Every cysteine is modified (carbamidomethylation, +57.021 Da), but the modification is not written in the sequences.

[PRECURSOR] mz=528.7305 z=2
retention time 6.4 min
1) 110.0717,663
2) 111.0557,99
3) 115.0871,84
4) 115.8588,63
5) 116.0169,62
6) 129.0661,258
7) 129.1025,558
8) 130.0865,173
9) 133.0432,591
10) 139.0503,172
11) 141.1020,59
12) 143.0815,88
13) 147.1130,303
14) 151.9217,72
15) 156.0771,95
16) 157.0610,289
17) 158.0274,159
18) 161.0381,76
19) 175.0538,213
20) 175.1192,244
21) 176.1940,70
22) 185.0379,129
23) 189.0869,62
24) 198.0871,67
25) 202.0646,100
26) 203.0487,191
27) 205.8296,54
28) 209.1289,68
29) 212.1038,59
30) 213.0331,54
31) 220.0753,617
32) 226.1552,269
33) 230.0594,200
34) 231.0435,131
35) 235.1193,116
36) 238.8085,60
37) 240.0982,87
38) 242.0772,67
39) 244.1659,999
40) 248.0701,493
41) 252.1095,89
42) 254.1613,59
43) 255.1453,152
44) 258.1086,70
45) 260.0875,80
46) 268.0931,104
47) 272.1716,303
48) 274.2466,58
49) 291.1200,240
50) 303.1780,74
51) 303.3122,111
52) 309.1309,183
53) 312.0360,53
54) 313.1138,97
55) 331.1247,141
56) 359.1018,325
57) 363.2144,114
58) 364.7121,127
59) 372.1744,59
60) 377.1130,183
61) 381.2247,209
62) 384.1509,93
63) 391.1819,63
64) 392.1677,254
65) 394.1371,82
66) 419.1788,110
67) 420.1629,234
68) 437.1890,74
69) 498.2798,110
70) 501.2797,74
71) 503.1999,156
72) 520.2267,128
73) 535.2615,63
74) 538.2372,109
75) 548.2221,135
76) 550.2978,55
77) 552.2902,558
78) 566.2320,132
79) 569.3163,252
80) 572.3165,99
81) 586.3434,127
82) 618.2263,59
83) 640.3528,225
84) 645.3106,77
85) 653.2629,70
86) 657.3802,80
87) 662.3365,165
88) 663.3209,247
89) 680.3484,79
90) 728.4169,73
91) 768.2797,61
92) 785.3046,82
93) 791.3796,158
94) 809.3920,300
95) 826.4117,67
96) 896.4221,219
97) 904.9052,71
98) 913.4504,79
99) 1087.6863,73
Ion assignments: {"147.1130": "y(1) +K", "244.1659": "y(2) +P", "381.2247": "y(3) +H", "552.2902": "y(5) +GN", "680.3484": "y(6) +Q", "809.3920": "y(7) +E", "896.4221": "y(8) +S", "248.0701": "b(2) +CS", "377.1130": "b(3) +E", "129.1025": "y(1)-H2O", "130.0865": "y(1)-NH3", "226.1552": "y(2)-H2O", "363.2144": "y(3)-H2O", "535.2615": "y(5)-NH3", "663.3209": "y(6)-NH3", "791.3796": "y(7)-H2O", "230.0594": "b(2)-H2O", "359.1018": "b(3)-H2O", "133.0432": "a(1)", "220.0753": "a(2)", "235.1193": "int. HP", "240.0982": "int. EQ-H2O", "252.1095": "int. NH", "258.1086": "int. EQ", "309.1309": "int. GNH", "437.1890": "int. QGNH", "110.0717": "H immonium"}
Best match: CSEQGNHPK
Conf.: very strong, 99%
Alternative assignments: nothing close
Molecular formula: C41H65N15O16S
Monoisotopic mass: 1055.4454 Da
Precursor error: +1.0 ppm
Backbone bonds with an ion: 7 of 8
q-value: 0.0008
From protein: Myosin-11 (Myh11, O08638)
Protein's organism: Mus musculus
Neutral mass: 1055.446 Da
Cleavage: one end was not made by the enzyme

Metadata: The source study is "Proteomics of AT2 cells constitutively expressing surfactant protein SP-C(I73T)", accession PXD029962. The sample comes from Mus musculus. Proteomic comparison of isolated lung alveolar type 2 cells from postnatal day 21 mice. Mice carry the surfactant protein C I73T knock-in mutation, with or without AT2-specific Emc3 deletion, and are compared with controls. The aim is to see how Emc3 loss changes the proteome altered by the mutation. The protein sample was treated with trypsin for digestion. The fragmentation method was HCD, and the measurements were made on Q Exactive HF.